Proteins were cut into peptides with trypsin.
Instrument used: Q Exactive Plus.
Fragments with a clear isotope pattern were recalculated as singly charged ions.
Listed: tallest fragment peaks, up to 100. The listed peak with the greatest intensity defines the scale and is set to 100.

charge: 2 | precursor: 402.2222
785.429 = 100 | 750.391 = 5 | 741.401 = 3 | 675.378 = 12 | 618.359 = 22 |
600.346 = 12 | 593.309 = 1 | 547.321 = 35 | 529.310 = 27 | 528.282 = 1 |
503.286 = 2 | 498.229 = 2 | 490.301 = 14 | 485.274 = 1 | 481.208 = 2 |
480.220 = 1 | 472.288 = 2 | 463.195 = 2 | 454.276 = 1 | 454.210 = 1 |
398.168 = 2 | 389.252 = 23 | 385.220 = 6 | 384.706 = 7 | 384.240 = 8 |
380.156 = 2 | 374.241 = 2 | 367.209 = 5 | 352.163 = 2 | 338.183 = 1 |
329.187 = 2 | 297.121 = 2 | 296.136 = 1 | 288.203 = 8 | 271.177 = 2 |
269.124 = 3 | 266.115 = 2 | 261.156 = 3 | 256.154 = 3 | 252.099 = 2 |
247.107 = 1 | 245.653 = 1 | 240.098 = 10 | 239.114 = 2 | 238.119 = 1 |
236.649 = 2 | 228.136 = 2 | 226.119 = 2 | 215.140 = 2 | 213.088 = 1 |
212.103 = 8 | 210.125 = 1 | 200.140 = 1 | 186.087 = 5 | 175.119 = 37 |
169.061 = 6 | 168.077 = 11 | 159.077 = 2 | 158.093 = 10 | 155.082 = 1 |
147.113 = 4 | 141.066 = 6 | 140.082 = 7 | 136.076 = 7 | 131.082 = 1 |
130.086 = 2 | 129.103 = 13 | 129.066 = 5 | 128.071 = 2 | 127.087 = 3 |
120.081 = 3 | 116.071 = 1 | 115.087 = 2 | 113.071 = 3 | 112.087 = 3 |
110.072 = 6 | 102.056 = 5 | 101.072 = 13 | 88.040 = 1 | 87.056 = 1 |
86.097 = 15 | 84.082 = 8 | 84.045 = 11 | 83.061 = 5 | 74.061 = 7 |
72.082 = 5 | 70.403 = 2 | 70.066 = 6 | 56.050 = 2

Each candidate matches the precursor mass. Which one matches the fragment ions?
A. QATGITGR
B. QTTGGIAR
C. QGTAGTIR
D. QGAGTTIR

Option D, QGAGTTIR.

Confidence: confident
Fragment ions: Imm-T at 74.061, Imm-Q-NH3 at 84.045, Imm-L/I at 86.097, a1 at 101.072, Imm-R-NH3 at 112.087, internal GA at 129.066, internal GT-CO at 131.082, internal GT-H2O at 141.066, a2 at 158.093, internal GT at 159.077, b2-H2O at 168.077, b2-NH3 at 169.061, y1 at 175.119, b2 at 186.087, internal TI at 215.140, y4-H2O(2+) at 236.649, b3-H2O at 239.114, b3-NH3 at 240.098, y4(2+) at 245.653, y2-NH3 at 271.177, y2 at 288.203, b4-H2O at 296.136, b4-NH3 at 297.121, y7-H2O(2+) at 329.187, y3 at 389.252, b5-NH3 at 398.168, y4-H2O at 472.288, y4 at 490.301, b6-H2O at 498.229, y5-H2O at 529.310, y5 at 547.321, y6-H2O at 600.346, y6 at 618.359, y7 at 675.378